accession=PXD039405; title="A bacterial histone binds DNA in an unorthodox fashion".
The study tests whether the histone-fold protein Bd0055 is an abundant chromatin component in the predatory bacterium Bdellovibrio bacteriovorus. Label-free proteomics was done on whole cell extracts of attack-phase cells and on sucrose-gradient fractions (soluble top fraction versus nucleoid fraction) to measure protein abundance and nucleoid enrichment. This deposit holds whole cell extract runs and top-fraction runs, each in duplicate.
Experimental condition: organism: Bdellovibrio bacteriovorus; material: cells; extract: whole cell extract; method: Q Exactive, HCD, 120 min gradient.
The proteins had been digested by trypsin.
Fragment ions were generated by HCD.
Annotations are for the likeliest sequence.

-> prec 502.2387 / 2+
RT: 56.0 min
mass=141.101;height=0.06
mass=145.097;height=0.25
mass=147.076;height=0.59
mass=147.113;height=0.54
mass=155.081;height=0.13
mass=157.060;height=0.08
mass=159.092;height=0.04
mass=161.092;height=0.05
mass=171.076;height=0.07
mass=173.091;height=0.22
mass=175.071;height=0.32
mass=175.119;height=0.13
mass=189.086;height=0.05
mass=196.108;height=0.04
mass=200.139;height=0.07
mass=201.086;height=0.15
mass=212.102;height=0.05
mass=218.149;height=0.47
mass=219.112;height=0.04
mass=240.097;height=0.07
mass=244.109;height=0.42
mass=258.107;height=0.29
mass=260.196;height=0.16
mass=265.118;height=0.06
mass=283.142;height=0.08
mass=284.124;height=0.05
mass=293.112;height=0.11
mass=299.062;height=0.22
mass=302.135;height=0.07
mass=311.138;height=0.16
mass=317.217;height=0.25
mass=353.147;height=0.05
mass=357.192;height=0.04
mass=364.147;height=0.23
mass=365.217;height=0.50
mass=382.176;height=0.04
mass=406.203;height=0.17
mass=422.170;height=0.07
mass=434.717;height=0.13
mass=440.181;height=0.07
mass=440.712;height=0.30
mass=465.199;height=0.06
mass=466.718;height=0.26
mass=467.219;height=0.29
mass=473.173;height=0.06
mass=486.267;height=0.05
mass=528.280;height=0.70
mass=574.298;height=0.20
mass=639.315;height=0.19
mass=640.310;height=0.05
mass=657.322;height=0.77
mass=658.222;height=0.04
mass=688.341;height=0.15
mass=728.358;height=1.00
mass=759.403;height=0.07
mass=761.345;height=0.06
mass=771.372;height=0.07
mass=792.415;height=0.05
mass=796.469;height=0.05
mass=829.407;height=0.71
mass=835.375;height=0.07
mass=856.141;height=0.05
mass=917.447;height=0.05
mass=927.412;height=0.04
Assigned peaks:
147.113,y1 +K
218.149,y2 +A
365.217,y3 +F
528.280,y4 +Y
657.322,y5 +E
728.358,y6 +A
829.407,y7 +T
175.071,b2 +SS
200.139,y2-18
639.315,y5-18
406.203,y7-18(2+)
157.060,b2-18
258.107,b3-18
147.076,a2
145.097,internal-TA-28
155.081,internal-TA-18
161.092,internal-ST-28
171.076,internal-ST-18
173.091,internal-TA
189.086,internal-ST
201.086,internal-AE
219.112,internal-FA
265.118,internal-EY-28
283.142,internal-YF-28
284.124,internal-TAE-18
293.112,internal-EY
302.135,internal-TAE
311.138,internal-YF
364.147,internal-AEY
382.176,internal-YFA
422.170,internal-EYF-18
440.181,internal-EYF
465.199,internal-TAEY
Interpretation: SSTAEYFAK (0.99)
Molecular formula: C45H66N10O16 | Calculated monoisotopic mass: 1002.4658 Da | Taxon: Bdellovibrio bacteriovorus | Measured neutral mass: 1002.463 Da | Residues whose order the peaks leave open: none